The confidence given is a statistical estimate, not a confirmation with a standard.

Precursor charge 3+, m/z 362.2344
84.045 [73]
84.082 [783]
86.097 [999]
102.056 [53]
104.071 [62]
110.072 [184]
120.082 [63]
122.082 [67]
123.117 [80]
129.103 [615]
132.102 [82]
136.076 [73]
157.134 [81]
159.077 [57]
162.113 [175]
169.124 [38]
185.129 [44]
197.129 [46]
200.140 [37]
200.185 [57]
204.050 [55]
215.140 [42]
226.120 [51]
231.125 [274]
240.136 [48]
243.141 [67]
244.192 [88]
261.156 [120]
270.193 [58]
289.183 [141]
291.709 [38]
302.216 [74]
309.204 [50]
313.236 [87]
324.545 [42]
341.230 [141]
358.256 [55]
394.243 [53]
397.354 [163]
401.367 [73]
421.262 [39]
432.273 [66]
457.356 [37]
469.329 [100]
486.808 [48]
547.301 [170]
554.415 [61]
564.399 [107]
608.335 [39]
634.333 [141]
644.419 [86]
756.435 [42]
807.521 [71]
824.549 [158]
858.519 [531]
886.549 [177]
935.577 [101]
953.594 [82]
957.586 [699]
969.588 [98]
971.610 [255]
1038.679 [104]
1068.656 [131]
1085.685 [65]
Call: RLAKLNKEL
Chance of being right: 98%
PTMs: none | Molecular formula: C48H89N15O13 | Error: +4.5 ppm | Share of listed intensity explained: 36% | Bonds covered: 6 of 8 | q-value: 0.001 | Observed mass: 1083.681 Da
Fragment ions:
84.05 → immonium E-H2O
84.08 → immonium K-NH3
86.10 → immonium L/I
102.06 → immonium E
132.10 → y1
162.11 → b3-H2O²⁺
243.14 → y4-H2O²⁺
270.19 → b2
291.71 → b5²⁺
313.24 → a3
341.23 → b3
469.33 → b4
564.40 → b5-H2O
807.52 → b7-NH3
824.55 → b7
935.58 → b8-H2O
953.59 → b8

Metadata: Origin (species): Homo sapiens. Recorded for this sample: extract: MHC class I immunoprecipitated peptides. There was no protease digestion in this experiment. The instrument used was orbitrap.